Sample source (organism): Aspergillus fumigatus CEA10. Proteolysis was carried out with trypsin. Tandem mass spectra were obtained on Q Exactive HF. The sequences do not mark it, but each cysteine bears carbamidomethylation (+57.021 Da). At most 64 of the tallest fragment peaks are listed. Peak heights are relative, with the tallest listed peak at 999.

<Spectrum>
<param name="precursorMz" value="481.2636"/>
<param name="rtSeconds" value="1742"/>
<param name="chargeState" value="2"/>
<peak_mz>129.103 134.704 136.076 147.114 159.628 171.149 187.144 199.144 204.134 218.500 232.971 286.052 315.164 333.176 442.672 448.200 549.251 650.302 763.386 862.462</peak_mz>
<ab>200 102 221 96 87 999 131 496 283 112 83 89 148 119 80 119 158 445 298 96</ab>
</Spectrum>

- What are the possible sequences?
  VVITTDEGK
Confidence: confident, 99%

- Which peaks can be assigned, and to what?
  171.149 is a2, 199.144 is b2, 650.302 is y6, 763.386 is y7, 204.134 is y2, 129.103 is y1-H2O, 549.251 is y5, 315.164 is y3-H2O, 448.200 is y4, 333.176 is y3, 862.462 is y8, 147.114 is y1